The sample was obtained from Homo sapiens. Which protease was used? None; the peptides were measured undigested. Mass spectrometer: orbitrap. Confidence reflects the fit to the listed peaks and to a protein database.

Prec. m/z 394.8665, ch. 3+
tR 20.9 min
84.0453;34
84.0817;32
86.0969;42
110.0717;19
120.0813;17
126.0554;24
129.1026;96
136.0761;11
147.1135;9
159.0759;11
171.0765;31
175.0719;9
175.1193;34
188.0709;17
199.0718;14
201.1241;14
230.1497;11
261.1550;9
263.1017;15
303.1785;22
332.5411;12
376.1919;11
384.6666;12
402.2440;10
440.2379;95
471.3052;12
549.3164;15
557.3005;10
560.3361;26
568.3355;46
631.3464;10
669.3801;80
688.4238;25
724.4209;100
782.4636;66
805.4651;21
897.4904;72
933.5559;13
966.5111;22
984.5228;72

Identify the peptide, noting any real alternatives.
(-17.03)-QSSDLTKHQR
Confidence: confident

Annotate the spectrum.
y3+ at 440.2379, y5+ at 669.3801, y7+ at 897.4904, y8+ at 984.5228, y6+ at 782.4636, y4+ at 568.3355, imm(L/I) at 86.0969, a1+ at 84.0453, y1+ at 175.1193, imm(K-NH3) at 84.0817, a2+ at 171.0765, y8-H2O+ at 966.5111, y2+ at 303.1785, imm(H) at 110.0717, b2+ at 199.0718, internal TK at 230.1497, internal SS at 175.0719